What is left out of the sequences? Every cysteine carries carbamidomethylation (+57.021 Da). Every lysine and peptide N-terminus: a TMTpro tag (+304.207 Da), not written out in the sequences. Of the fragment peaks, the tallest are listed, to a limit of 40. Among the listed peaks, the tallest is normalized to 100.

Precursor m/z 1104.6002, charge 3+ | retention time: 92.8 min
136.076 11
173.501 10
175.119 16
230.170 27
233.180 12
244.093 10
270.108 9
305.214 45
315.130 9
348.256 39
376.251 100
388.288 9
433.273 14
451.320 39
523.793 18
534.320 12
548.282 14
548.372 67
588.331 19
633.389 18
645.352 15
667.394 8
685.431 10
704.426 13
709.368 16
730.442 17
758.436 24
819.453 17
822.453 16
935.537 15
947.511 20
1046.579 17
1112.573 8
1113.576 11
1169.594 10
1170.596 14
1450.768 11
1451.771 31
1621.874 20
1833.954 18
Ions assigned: y(1) +K (451.32), y(2) +P (548.37), y(3) +H (685.43), b(1) +Q (433.27), b(2) +T (534.32), b(3) +V (633.39), b(4) +A (704.43), b(5) +D (819.45), b(6) +Q (947.51), b(7) +V (1046.58), internal ADQ (315.13), Y immonium (136.08), whole tag (305.21)
Best match: QTVADQVLVGSYCVFSNQGGLVHPK
Confidence: probable, 90%
PTMs: only the fixed ones | Calculated mass: 3310.7629 Da | Share of listed intensity explained: 36% | Stretches of unproven order: L8-V22

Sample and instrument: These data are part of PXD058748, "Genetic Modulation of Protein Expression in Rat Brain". This one is from Rattus norvegicus. Recorded for this sample: material: whole brain. The digest was prepared with trypsin. Recorded with HCD fragmentation (instrument: Orbitrap Fusion).